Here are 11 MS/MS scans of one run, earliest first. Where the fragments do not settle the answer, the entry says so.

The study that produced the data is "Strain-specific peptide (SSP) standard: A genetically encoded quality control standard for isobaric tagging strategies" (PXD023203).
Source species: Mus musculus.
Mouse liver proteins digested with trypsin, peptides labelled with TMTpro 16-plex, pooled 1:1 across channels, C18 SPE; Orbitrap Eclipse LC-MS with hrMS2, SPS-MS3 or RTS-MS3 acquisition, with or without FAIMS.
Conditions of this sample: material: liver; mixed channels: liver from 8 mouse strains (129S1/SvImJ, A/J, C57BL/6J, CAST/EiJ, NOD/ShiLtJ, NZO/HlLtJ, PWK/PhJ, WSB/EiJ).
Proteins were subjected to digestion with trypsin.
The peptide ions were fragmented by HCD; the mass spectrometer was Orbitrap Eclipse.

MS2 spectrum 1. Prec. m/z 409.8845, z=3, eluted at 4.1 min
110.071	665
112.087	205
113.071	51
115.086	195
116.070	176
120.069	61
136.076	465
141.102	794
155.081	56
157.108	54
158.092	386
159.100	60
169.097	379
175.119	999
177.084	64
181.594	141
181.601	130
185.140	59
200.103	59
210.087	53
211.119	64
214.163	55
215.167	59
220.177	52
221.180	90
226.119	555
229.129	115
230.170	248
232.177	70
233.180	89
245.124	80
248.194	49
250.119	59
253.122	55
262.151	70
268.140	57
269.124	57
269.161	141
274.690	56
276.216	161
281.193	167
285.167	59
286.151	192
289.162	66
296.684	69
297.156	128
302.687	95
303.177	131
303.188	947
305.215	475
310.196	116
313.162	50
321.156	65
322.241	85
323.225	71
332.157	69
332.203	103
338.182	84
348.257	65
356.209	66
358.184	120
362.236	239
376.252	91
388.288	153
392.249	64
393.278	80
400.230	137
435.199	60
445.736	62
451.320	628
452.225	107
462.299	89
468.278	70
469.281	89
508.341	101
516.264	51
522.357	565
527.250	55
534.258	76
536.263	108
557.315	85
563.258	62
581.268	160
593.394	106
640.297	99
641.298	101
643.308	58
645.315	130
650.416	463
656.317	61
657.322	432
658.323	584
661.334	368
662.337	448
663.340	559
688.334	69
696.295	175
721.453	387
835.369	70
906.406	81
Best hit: (tmtpro)-ARDENYR (confidence 95%)
Theoretical neutral mass: 1226.6328 Da; Source protein: Vitamin K epoxide reductase complex subunit 1 (Vkorc1, Q9CRC0); Precursor neutral mass: 1226.632 Da; Stretches of unproven order: none
Peak assignments:
mz,ion
112.09,imm. R-NH3
136.08,imm. Y
157.11,y1-H2O
158.09,y1-NH3
175.12,y1
305.22,tag ion
321.16,y2-NH3
338.18,y2
348.26,a1
376.25,b1
435.20,y3-NH3
445.74,b5^2+
452.23,y3
563.26,y4-H2O
581.27,y4
696.30,y5
835.37,y6-NH3

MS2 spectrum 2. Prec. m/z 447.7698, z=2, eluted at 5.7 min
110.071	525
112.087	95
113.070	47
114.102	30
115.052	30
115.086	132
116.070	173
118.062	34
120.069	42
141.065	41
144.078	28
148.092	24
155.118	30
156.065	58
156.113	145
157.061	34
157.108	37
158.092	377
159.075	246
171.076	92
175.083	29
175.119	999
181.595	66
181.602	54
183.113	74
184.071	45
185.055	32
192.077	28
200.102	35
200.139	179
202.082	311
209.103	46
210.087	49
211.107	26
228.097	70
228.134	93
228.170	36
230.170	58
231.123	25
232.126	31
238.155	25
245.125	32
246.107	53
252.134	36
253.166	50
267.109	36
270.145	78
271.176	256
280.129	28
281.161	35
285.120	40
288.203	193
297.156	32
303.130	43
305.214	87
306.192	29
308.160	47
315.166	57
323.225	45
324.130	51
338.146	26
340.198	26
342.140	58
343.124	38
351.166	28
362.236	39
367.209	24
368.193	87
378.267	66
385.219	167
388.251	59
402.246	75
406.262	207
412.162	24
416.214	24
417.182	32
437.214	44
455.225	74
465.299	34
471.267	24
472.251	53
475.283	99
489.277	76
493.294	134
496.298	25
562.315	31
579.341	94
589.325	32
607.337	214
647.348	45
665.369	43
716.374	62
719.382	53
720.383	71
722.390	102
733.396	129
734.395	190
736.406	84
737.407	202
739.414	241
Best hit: no peptide assigned
Precursor neutral mass: 893.525 Da

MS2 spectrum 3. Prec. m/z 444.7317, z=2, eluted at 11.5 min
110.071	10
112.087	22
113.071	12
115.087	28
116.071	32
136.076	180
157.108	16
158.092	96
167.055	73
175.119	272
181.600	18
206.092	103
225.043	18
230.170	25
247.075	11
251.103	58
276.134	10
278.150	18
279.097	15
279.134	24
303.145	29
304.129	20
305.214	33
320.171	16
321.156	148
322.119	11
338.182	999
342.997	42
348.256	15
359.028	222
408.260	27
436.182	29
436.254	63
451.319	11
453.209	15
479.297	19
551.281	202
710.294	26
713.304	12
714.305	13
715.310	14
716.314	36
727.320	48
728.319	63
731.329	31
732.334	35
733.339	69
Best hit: none found
Precursor neutral mass: 887.449 Da

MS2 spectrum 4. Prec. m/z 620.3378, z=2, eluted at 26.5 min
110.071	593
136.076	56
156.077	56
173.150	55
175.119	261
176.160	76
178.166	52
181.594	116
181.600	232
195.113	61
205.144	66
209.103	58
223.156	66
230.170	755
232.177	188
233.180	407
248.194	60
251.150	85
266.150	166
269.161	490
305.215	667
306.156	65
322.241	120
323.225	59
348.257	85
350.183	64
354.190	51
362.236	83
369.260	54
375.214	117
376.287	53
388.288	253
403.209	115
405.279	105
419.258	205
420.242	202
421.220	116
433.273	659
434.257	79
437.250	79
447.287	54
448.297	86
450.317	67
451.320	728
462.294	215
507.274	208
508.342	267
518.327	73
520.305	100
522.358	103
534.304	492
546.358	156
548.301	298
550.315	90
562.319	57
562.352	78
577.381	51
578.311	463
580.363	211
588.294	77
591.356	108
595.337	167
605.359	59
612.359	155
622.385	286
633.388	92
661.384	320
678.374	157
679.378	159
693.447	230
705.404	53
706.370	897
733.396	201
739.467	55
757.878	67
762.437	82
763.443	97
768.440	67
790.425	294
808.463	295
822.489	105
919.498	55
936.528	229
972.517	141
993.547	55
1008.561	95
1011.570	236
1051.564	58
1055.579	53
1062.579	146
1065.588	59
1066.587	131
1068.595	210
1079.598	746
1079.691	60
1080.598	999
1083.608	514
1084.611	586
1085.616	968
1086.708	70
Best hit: (tmtpro)-DSAQPPAHL (confidence 65%); or something else (confidence 35%)
Precursor neutral mass: 1238.661 Da
Peak assignments:
mz,ion
110.07,imm. H
251.15,y2-H2O
269.16,y2
305.22,tag ion
420.24,b1
437.25,y4
507.27,b2
534.30,y5
550.32,a3
578.31,b3
678.37,a4
706.37,b4
733.40,y7

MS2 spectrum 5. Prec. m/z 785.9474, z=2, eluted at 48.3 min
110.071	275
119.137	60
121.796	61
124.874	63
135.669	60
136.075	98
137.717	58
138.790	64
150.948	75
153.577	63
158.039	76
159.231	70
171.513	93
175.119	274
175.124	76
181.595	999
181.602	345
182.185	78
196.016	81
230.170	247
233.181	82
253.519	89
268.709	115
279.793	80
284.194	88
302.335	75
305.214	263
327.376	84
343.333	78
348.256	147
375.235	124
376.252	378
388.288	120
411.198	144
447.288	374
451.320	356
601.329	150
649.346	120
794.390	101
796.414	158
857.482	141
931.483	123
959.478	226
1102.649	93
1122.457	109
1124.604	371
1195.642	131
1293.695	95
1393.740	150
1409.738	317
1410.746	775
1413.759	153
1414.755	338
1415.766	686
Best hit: (tmtpro)-AAPGQQLPESLR (confidence 85%); or something else (confidence 15%)
Theoretical neutral mass: 1569.8799 Da; Precursor neutral mass: 1569.880 Da; Stretches of unproven order: P3-Q6, P8-E9, S10-L11
Peak assignments:
mz,ion
175.12,y1
305.21,tag ion
348.26,a1
375.24,y3
376.25,b1
411.20,internal PGQQ
447.29,b2
601.33,y5
857.48,b6
1124.60,y10
1195.64,y11

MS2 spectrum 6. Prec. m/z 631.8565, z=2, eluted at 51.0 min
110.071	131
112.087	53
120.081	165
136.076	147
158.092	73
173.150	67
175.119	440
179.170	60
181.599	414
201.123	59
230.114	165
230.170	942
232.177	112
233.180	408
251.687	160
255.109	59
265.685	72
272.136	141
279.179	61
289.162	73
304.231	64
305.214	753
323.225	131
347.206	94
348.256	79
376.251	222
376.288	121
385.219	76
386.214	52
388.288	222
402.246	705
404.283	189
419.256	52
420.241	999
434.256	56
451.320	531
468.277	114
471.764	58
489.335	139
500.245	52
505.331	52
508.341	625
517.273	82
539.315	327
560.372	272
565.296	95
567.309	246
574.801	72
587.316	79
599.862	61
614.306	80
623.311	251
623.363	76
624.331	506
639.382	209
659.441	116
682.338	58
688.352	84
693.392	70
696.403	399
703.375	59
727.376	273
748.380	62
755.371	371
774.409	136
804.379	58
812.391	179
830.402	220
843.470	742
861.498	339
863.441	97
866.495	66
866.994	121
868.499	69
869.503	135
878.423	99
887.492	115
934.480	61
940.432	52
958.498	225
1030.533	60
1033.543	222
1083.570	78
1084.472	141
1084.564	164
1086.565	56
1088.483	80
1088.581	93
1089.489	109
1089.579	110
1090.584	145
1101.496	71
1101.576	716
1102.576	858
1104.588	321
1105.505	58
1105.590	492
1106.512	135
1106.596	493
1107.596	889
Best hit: unassigned
Precursor neutral mass: 1261.698 Da

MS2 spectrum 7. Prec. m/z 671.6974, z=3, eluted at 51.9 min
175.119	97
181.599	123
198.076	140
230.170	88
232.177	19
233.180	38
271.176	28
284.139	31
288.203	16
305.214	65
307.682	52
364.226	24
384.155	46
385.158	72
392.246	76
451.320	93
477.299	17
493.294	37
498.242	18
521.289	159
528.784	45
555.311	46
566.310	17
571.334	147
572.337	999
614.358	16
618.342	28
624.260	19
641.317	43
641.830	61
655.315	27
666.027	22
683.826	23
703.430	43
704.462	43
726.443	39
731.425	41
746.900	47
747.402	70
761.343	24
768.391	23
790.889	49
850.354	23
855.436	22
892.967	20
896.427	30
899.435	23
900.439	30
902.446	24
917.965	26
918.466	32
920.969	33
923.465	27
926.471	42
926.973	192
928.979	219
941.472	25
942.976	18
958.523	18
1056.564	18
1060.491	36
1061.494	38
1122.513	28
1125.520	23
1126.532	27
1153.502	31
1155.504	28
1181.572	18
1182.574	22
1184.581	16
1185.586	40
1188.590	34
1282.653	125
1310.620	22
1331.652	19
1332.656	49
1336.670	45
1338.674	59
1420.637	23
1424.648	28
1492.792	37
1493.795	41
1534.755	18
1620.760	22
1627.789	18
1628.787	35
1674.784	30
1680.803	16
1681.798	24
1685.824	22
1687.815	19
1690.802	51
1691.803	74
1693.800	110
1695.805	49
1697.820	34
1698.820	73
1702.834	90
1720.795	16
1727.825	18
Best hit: not identified
Precursor neutral mass: 2012.070 Da

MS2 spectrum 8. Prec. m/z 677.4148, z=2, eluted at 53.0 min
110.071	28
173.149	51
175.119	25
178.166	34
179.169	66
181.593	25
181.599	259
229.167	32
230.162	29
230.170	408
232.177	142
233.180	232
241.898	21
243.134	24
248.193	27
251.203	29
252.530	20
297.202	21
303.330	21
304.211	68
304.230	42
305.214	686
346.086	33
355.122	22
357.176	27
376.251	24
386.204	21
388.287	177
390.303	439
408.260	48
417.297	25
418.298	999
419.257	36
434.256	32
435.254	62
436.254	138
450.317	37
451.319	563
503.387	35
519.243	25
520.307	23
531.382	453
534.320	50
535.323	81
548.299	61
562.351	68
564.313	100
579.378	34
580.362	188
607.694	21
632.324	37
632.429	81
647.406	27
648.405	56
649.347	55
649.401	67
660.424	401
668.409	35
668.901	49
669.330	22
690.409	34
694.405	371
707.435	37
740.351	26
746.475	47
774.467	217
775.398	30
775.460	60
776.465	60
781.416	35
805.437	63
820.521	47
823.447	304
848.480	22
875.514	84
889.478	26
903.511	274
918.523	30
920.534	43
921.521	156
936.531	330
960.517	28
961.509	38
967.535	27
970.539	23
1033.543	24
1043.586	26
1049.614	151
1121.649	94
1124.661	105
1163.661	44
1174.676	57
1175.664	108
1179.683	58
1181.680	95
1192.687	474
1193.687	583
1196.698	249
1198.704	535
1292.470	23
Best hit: none found
Precursor neutral mass: 1352.815 Da

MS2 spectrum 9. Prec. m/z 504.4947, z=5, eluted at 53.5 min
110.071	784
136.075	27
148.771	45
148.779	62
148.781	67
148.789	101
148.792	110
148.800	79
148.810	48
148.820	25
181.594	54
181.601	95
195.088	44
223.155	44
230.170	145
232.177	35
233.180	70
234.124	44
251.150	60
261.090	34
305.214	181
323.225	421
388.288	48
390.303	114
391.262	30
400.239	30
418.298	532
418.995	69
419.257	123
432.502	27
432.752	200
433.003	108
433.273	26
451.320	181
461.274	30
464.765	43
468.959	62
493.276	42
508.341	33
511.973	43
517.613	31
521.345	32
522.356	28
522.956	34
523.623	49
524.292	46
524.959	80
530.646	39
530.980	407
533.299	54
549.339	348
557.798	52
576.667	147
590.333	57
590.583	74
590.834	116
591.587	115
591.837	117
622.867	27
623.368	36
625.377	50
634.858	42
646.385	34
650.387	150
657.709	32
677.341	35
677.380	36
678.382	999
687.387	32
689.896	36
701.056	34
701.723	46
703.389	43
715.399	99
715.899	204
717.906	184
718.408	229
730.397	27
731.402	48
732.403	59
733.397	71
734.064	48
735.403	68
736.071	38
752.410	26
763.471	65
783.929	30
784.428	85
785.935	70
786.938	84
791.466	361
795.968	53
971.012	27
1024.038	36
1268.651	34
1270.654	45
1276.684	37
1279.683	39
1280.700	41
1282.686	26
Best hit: unknown
Precursor neutral mass: 2517.437 Da

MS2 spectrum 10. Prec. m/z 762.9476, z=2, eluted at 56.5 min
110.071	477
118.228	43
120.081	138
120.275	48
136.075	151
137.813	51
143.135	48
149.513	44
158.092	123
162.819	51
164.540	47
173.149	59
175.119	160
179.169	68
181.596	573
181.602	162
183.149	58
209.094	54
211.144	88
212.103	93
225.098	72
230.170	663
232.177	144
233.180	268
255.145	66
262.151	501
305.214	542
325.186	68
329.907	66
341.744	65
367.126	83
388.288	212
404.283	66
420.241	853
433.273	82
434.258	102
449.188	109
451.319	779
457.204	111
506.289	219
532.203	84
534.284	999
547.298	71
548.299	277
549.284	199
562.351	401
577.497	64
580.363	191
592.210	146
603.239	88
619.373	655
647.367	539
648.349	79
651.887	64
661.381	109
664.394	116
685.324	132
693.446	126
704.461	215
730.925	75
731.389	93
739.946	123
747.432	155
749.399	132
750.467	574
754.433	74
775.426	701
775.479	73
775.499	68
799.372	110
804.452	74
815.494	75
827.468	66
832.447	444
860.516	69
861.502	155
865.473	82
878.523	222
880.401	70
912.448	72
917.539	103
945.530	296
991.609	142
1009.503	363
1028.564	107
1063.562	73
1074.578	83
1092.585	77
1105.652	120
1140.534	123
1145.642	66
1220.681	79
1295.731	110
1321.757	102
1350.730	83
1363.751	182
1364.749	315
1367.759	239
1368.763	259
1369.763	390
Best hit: (tmtpro)-DNLNALEK(tmtpro) (confidence 30%); or something else (confidence 70%)
Precursor neutral mass: 1523.881 Da
Peak assignments:
mz,ion
305.21,tag ion
420.24,b1
451.32,y1
506.29,a2
534.28,b2
562.35,y2-H2O
580.36,y2
619.37,a3
647.37,b3
693.45,y3
754.43,precursor-NH3^2+
804.45,a5
832.45,b5
860.52,y5-H2O
861.50,y5-NH3
878.52,y5
917.54,a6
945.53,b6
991.61,y6
1074.58,b7
1105.65,y7

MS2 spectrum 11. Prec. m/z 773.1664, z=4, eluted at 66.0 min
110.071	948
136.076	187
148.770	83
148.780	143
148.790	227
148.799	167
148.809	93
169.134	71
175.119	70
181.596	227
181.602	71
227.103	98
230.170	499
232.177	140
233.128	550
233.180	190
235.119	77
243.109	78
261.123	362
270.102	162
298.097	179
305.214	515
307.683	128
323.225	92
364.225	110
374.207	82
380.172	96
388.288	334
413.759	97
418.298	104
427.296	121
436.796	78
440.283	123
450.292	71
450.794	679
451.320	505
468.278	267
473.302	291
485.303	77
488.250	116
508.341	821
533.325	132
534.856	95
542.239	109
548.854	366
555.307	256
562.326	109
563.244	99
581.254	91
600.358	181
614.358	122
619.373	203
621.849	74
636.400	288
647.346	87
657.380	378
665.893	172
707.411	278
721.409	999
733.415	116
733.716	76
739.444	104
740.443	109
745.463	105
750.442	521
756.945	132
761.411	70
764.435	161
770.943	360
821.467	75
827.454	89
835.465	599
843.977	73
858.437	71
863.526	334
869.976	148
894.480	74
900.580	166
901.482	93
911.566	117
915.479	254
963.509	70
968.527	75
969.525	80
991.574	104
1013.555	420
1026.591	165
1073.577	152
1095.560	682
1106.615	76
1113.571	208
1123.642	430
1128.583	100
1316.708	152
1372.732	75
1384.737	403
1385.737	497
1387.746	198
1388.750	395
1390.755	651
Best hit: no peptide assigned
Precursor neutral mass: 3088.636 Da